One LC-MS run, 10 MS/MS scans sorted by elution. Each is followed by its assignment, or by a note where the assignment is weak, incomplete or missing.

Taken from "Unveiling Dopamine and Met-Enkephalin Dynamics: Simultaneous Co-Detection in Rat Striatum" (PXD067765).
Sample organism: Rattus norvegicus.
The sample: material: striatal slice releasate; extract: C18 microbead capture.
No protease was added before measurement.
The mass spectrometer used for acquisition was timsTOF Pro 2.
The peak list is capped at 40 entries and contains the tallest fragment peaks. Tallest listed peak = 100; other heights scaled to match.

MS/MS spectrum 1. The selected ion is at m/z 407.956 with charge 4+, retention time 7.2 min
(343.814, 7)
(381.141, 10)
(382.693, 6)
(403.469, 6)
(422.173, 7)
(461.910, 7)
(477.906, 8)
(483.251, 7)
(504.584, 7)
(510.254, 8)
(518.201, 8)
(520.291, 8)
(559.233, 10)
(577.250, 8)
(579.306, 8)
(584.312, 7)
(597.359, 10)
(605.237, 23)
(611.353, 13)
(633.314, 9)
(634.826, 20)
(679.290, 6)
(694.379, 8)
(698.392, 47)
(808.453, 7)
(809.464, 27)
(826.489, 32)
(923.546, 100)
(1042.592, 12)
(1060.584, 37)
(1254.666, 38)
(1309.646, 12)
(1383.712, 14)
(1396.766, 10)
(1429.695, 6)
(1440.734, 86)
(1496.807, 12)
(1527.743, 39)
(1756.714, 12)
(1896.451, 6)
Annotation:
382.693 → y14++++
403.469 → prec-H2O++++
461.910 → y12+++
483.251 → y4
611.353 → y5
698.392 → y6
808.453 → y7-H2O
809.464 → y7-NH3
826.489 → y7
923.546 → y8
1042.592 → y9-H2O
1060.584 → y9
1254.666 → y11
1383.712 → y12
1440.734 → y13
1527.743 → y14
Possible peptides:
1) TSGEGHHPKSKRPNP (99%)
Modified residues: none | Formula: C68H109N25O22 | Theoretical neutral mass: 1627.8179 Da

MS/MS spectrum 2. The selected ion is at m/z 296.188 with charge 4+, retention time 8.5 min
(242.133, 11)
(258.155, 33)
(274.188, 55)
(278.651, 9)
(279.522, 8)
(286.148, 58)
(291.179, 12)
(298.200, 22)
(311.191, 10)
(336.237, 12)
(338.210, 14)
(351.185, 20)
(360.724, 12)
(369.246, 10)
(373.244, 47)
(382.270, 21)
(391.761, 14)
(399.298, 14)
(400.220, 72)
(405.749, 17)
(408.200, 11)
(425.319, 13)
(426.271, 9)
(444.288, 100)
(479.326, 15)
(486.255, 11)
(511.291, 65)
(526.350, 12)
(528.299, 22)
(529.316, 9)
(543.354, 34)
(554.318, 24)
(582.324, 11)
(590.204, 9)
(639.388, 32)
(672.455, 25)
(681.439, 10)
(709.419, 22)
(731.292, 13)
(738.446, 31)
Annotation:
258.155 → a2
274.188 → y2
286.148 → b2
311.191 → b5-H2O++
336.237 → y6++
360.724 → b6-H2O++
369.246 → VAVV internal
373.244 → y3
391.761 → y7-NH3++
426.271 → y4-H2O
444.288 → y4
511.291 → b4
543.354 → y5
639.388 → b5
738.446 → b6
Possible peptides:
1) REPKKVAVVR (90%)
Modified residues: none | Formula: C52H96N18O13 | Theoretical neutral mass: 1180.7404 Da

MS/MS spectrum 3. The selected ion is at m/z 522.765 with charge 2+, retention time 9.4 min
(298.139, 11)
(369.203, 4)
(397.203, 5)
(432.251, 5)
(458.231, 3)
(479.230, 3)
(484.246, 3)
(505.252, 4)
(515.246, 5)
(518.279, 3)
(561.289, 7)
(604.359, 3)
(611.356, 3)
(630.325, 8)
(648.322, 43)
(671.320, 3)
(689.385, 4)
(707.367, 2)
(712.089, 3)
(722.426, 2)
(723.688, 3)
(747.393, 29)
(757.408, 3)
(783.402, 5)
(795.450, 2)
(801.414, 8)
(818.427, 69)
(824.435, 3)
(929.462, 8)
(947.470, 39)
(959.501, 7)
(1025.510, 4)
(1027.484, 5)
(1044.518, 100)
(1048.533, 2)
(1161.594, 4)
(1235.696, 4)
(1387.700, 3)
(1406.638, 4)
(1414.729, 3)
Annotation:
298.139 → b3
369.203 → a4
397.203 → b4
432.251 → y3
561.289 → y4
648.322 → y5
747.393 → y6
818.427 → y7
929.462 → y8-H2O
947.470 → y8
1044.518 → prec
Possible peptides:
1) PEAVSEKRE (99%)
Modified residues: none | Formula: C43H73N13O17 | Theoretical neutral mass: 1043.5247 Da

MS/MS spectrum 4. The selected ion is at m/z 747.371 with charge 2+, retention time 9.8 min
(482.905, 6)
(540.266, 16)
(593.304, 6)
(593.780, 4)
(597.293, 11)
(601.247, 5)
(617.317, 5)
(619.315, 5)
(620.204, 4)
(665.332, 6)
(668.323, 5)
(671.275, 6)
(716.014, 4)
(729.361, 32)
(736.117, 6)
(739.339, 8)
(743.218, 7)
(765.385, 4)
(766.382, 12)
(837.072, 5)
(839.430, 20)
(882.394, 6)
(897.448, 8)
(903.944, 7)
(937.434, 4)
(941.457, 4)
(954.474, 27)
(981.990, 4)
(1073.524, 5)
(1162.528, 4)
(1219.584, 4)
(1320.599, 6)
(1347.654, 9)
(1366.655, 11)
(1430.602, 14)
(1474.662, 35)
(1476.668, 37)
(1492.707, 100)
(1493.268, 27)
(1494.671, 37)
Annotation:
540.266 → y5
597.293 → y6
665.332 → b13-H2O++
668.323 → y7
729.361 → b6
765.385 → y8
897.448 → b8
937.434 → b9-NH3
954.474 → b9
1219.584 → b12
1320.599 → y13-NH3
1347.654 → b13
Possible peptides:
1) RQTSQQPAGPPAQQ (90%)
Modified residues: none | Formula: C61H100N22O22 | Theoretical neutral mass: 1492.7383 Da

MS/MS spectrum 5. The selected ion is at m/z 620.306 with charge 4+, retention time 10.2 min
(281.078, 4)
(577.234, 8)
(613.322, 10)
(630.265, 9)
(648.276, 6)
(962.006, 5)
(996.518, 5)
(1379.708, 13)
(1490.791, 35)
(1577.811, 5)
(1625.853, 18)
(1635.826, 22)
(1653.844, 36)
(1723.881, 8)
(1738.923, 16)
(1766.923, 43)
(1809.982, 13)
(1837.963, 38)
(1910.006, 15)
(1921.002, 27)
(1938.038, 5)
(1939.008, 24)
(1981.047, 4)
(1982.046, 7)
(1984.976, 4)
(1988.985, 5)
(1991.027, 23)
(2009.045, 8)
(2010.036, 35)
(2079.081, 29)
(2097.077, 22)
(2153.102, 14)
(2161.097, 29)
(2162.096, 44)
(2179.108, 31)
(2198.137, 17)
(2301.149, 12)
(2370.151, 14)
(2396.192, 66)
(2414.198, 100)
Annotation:
281.078 → y2
577.234 → y6-CH4SO
648.276 → y7-CH4SO
996.518 → b18-H2O++
1490.791 → b13
1625.853 → a14
1635.826 → b14-H2O
1653.844 → b14
1738.923 → a15
1766.923 → b15
1809.982 → a16
1837.963 → b16
1921.002 → b17-H2O
1939.008 → b17
1982.046 → a18
2010.036 → b18
2079.081 → b19-H2O
2097.077 → b19
2198.137 → b20
2301.149 → y21-CH4SO
Possible peptides:
1) (ac)-ASQKRPSQRHGSKYLATASTM(ox)D (90%)
Modified residues: acetylation on the N-terminus and oxidation on M21 | Formula: C102H168N34O36S | Theoretical neutral mass: 2477.2081 Da

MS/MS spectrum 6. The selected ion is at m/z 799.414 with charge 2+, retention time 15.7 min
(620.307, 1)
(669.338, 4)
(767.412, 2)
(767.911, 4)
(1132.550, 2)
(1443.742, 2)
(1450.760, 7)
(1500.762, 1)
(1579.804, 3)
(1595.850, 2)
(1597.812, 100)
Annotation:
669.338 → b12++
767.412 → prec-CH4SO++
767.911 → prec-CH4SO++ 13C
1132.550 → y9
1443.742 → y12
1450.760 → b13
1500.762 → y13
1597.812 → prec
Possible peptides:
1) PGPLTPM(ox)REKDVLE (90%)
Modified residues: oxidation on M7 | Formula: C69H116N18O23S | Theoretical neutral mass: 1596.8181 Da

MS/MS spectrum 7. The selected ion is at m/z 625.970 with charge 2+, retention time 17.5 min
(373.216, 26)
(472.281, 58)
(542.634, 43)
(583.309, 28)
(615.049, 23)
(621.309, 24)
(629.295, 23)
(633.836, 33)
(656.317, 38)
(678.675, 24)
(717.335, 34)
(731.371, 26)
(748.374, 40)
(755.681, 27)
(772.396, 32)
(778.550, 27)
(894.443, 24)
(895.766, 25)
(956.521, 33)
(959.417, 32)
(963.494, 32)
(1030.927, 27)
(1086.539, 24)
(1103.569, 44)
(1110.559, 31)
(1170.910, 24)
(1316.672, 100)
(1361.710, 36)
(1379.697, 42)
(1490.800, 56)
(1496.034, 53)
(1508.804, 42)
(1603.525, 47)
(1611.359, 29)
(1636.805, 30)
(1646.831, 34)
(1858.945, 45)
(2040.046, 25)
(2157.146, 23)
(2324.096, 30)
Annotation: nothing assigned
Possible peptides: no peptide assigned

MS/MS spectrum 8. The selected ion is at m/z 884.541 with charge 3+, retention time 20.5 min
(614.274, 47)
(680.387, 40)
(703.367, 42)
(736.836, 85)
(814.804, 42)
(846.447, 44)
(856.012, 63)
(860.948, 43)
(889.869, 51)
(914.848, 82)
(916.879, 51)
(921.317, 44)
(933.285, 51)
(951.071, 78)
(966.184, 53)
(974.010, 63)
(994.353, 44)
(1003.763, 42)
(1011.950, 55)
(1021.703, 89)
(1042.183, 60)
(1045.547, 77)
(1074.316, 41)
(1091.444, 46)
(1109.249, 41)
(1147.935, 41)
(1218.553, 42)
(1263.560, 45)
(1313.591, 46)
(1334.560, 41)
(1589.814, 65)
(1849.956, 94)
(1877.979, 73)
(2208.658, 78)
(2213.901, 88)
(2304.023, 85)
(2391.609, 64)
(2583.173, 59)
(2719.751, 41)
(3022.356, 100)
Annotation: nothing assigned
Possible peptides: no peptide assigned

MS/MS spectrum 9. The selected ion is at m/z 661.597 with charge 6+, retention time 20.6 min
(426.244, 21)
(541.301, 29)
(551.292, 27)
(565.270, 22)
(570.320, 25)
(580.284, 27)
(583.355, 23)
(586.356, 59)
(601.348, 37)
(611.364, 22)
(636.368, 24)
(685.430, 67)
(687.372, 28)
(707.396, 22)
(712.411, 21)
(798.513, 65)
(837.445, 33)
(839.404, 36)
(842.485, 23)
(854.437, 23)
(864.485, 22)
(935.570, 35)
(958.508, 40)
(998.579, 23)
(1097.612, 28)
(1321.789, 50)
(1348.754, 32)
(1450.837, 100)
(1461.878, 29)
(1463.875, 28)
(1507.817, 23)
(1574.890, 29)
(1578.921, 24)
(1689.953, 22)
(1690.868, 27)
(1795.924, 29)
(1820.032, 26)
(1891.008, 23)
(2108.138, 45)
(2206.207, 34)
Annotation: nothing assigned
Possible peptides: unidentified

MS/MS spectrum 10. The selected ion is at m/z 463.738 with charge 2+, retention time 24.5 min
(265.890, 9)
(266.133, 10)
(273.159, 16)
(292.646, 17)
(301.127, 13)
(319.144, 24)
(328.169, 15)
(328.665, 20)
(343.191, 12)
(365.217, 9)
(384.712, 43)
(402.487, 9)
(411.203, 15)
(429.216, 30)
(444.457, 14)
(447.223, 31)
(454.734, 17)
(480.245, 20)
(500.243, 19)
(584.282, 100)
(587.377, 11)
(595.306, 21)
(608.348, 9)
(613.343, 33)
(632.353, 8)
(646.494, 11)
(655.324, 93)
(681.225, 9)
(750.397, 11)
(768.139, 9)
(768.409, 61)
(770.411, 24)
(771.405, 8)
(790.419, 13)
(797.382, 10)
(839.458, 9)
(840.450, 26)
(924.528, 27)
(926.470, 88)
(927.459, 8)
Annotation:
292.646 → y4++
301.127 → y2-H2O
319.144 → y2
328.169 → y5++
343.191 → b4
384.712 → y6++
429.216 → y3-H2O
447.223 → y3
454.734 → prec-H2O++
480.245 → b5
584.282 → y4
608.348 → b6
655.324 → y5
768.409 → y6
771.405 → b7
839.458 → y7
926.470 → prec
927.459 → prec 13C
Possible peptides:
1) SALAHKYH (99%)
Modified residues: none | Formula: C42H63N13O11 | Theoretical neutral mass: 925.4770 Da